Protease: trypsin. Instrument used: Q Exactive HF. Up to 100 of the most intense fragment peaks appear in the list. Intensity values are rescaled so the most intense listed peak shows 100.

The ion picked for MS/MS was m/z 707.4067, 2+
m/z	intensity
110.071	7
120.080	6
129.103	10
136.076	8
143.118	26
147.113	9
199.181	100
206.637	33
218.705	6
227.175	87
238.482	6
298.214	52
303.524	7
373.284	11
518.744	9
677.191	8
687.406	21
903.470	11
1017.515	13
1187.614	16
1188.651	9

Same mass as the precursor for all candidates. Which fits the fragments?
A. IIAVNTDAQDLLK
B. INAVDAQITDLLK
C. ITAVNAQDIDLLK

A = IIAVNTDAQDLLK. Matching the b and y ions to the spectrum gives 8 for A, 2 for B and 2 for C.

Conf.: 90%
Peak assignments: y1 at 147.113 | y3 at 373.284 | y6 at 687.406 | y8 at 903.470 | y9 at 1017.515 | y11 at 1187.614 | b2 at 227.175 | b3 at 298.214 | y1-18 at 129.103 | a2 at 199.181